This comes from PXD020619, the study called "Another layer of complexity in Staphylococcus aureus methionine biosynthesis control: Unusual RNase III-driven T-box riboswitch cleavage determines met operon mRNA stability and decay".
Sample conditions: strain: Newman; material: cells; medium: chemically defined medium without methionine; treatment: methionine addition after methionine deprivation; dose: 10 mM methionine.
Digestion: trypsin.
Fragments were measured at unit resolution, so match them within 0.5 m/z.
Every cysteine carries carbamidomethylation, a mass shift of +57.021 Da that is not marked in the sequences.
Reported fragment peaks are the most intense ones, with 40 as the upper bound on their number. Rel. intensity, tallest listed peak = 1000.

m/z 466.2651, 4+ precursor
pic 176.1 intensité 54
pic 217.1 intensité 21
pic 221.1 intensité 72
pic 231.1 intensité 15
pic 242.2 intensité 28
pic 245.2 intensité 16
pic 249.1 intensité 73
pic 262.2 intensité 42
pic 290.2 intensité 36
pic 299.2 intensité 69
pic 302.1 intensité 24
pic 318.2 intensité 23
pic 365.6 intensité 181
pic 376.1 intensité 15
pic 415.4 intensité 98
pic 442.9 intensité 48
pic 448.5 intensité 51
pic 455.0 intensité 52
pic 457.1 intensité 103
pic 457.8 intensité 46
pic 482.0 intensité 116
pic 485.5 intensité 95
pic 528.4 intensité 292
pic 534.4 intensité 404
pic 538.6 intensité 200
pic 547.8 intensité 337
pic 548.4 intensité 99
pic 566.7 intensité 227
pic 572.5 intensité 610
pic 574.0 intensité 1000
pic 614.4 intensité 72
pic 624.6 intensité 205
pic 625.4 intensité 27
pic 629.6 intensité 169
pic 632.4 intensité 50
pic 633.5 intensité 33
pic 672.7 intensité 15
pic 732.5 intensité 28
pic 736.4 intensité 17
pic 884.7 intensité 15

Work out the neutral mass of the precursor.
It comes to 1861.031 Da, via (m/z − 1.00728) × 4.

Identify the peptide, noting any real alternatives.
FNEQLK[+8.0142]PLTADYLK[+8.0142]R[+10.0083] (99%)

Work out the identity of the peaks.
y4++ (299.2), y9++ (547.8), y9+++ (365.6), y13+++ (534.4), y14+++ (572.5), b2 (262.2), b5 (632.4), y12-H2O+++ (485.5), y13-H2O+++ (528.4), b5-H2O (614.4), b11-H2O++ (624.6)

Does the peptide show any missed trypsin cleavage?
No.

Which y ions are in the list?
y4, y9, y13 and y14.

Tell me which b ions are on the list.
b2 and b5.

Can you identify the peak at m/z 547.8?
Assignment for m/z 547.8: y9++, i.e. the last 9 residues (PLTADYLKR), charge 2+.